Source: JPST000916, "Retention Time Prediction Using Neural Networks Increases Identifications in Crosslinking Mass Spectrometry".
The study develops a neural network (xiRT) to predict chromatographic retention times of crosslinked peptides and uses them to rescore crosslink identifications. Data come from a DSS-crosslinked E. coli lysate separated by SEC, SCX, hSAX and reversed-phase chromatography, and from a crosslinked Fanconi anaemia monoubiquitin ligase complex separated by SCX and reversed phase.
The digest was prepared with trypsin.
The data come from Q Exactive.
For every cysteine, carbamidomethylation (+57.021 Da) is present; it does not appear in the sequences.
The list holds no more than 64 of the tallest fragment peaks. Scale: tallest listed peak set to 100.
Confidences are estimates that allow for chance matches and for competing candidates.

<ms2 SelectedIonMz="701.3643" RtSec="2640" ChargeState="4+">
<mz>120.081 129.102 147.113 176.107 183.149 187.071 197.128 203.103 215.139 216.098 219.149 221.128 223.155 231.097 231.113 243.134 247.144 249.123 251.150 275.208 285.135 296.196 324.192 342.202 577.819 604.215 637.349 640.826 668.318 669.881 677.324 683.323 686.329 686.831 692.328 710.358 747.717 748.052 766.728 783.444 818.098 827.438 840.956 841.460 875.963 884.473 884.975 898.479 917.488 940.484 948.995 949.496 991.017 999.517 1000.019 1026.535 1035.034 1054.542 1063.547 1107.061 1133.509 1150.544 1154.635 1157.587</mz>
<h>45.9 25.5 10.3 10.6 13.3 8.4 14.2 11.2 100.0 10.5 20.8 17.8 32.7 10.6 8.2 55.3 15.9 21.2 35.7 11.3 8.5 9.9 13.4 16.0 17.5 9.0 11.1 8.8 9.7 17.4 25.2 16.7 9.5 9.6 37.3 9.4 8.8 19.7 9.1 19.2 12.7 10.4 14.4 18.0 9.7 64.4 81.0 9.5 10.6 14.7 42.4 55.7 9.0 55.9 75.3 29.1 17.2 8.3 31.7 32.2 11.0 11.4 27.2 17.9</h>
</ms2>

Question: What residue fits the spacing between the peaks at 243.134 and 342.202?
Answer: A gap of 99.068 fits valine (V), residue mass 99.068.

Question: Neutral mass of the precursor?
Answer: The calculation (m/z − 1.00728) × 4 returns 2801.428 Da.

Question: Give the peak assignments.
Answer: 215.139 a2+ | 884.975 y16++ M+1 | 1000.019 y18++ M+1 | 884.473 y16++ | 999.517 y18++ | 949.496 y17++ M+1 | 243.134 b2+ | 120.081 Imm-F | 948.995 y17++ | 1107.061 y21++ | 1063.547 y20++ | 1026.535 y9+ | 1154.635 y10+ | 129.102 y1-H2O+ | 249.123 int FT | 219.149 int VF-CO | 783.444 y14++ | 841.460 y15++ M+1 | 1157.587 y22++ | 221.128 int FT-CO | 577.819 y10++ | 669.881 y12++ | 1035.034 y19++ | 342.202 b3+ | 247.144 int VF | 940.484 y17-NH3++ | 840.956 y15++ | 324.192 b3-H2O+ | 275.208 y2+ | 203.103 int TE-CO | 231.097 int TE | 216.098 int SGA | 827.438 y6+ | 147.113 y1+ | 875.963 y16-NH3++ | 898.479 y7+ | 1054.542 y20-H2O++ | 231.113 int FT-H2O

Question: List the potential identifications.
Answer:
1. EIVFTSGATESDNLAIKGAANFYQKK [secure, 99%]

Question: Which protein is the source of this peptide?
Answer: Cysteine desulfurase IscS (iscS, P0A6B9), residues 68 to 93.